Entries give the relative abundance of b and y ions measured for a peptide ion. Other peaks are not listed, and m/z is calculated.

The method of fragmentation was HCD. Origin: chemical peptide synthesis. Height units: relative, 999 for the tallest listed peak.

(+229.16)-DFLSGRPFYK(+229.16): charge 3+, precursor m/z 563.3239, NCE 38
343.707 10 y3²⁺
345.197 569 b1
376.276 599 y1
392.234 280 y4²⁺
453.256 999 b6²⁺
470.284 20 y5²⁺
492.266 460 b2
498.795 50 y6²⁺
501.782 20 b7²⁺
539.339 739 y2
542.311 110 y7²⁺
575.316 40 b8²⁺
598.853 110 y8²⁺
605.350 440 b3
656.848 50 b9²⁺
672.387 579 y9²⁺
686.407 310 y3
692.382 230 b4
749.403 170 b5
783.460 929 y4
905.504 20 b6
1083.615 20 y7

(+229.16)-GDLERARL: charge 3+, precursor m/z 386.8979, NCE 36
132.102 20 y1
258.174 50 y4²⁺
287.192 100 b1
288.203 30 y2
322.696 440 y5²⁺
359.240 110 y3
379.238 160 y6²⁺
400.727 60 b5²⁺
402.219 999 b2
515.303 200 b3
644.345 70 b4

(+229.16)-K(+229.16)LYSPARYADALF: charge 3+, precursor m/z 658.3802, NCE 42
166.086 493 y1
279.170 117 y2
294.218 545 b1²⁺
350.760 480 b2²⁺
432.291 454 b3²⁺
475.807 623 b4²⁺
524.334 39 b5²⁺
559.852 324 b6²⁺
587.428 311 b1
637.903 52 b7²⁺
700.512 65 b2
719.435 39 b8²⁺
754.953 65 b9²⁺
812.467 999 b10²⁺
847.985 91 b11²⁺
863.576 65 b3
950.608 104 b4
1023.526 130 y9
1110.558 78 y10
1273.621 91 y11
1386.705 65 y12

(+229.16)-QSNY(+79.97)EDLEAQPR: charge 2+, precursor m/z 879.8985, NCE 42
175.119 440 y1
272.172 999 y2
358.229 899 b1
400.230 160 y3
445.261 290 b2
471.267 909 y4
559.304 350 b3
600.310 140 y5
713.394 889 y6
802.333 120 b4
828.421 140 y7
931.376 110 b5
957.464 50 y8
1046.403 450 b6
1159.487 60 b7
1200.493 30 y9
1288.530 80 b8
1314.536 30 y10
1359.567 30 b9
1401.568 50 y11
1487.625 40 b10
1584.678 50 b11

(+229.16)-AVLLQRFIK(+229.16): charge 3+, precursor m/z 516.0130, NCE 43
301.207 350 b1
376.276 839 y1
396.768 50 y4²⁺
400.276 709 b2
455.805 240 b6²⁺
460.798 20 y5²⁺
489.360 440 y2
513.360 999 b3
517.340 60 y6²⁺
529.340 80 b7²⁺
573.882 80 y7²⁺
585.882 50 b8²⁺
623.416 140 y8²⁺
626.444 370 b4
636.428 390 y3
754.502 90 b5
920.588 20 y5
1033.672 30 y6
1146.756 10 y7

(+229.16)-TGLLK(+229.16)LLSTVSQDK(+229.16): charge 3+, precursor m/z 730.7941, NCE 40
331.218 190 b1
376.276 999 y1
388.239 160 b2
486.336 669 b5²⁺
491.303 250 y2
501.323 330 b3
542.878 629 b6²⁺
599.420 480 b7²⁺
614.407 250 b4
619.361 180 y3
642.936 380 b8²⁺
693.460 270 b9²⁺
706.393 669 y4
742.994 120 b10²⁺
786.510 130 b11²⁺
788.987 90 y10²⁺
805.462 230 y5
845.529 80 y11²⁺
850.540 50 b12²⁺
902.071 30 y12²⁺
906.509 220 y6
908.053 240 b13²⁺
930.582 150 y13²⁺
971.665 120 b5
993.541 490 y7
1084.749 90 b6
1106.625 270 y8
1197.833 80 b7
1219.710 180 y9
1284.865 50 b8
1385.913 30 b9
1484.982 20 b10
1576.967 20 y10

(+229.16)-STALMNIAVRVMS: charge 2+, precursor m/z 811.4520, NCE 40
317.202 360 b1
418.250 430 b2
489.287 569 b3
602.371 839 b4
643.876 380 b10²⁺
662.365 200 y6
693.410 110 b11²⁺
733.412 529 b5
775.449 120 y7
847.455 999 b6
889.492 140 y8
960.539 140 b7
1020.533 210 y9
1031.576 270 b8
1133.617 150 y10
1204.654 130 y11
1305.702 140 y12

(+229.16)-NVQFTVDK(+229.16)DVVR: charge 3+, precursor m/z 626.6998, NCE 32
175.119 320 y1
274.187 30 y2
344.213 110 b1
373.256 460 y3
423.274 689 y5²⁺
443.282 110 b2
480.787 40 y6²⁺
488.283 30 y4
530.322 30 y7²⁺
571.340 150 b3
580.845 40 y8²⁺
654.380 60 y9²⁺
695.908 70 b8²⁺
718.409 190 b4
753.422 999 b9²⁺
767.943 140 y11²⁺
802.956 260 b10²⁺
819.456 60 b5
845.541 30 y5
852.490 440 b11²⁺
918.525 20 b6
960.568 20 y6
1033.552 260 b7
1160.684 20 y8
1307.752 20 y9

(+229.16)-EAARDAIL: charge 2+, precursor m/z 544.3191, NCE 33
132.102 83 y1
245.186 83 y2
329.198 250 b4²⁺
359.213 166 b1
386.711 999 b5²⁺
422.230 500 b6²⁺
430.250 83 b2
478.772 916 b7²⁺
501.287 166 b3
729.425 250 y7

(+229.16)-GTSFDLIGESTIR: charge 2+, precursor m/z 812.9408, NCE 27
175.119 382 y1
287.192 88 b1
288.203 59 y2
388.239 118 b2
389.251 29 y3
475.271 88 b3
476.283 441 y4
622.340 88 b4
662.347 176 y6
737.367 999 b5
775.431 88 y7
850.451 323 b6
888.515 970 y8
963.535 382 b7
1003.542 118 y9
1020.556 59 b8
1149.599 353 b9
1150.610 176 y10
1236.631 88 b10
1237.642 147 y11
1337.679 88 b11
1338.690 118 y12
1450.763 147 b12

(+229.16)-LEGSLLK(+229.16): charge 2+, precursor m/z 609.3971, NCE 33
343.254 999 b1
376.276 879 y1
472.297 869 b2
489.360 400 y2
529.318 150 b3
602.444 180 y3
616.350 270 b4
689.476 150 y4
729.434 290 b5
746.497 559 y5
842.518 270 b6
875.540 500 y6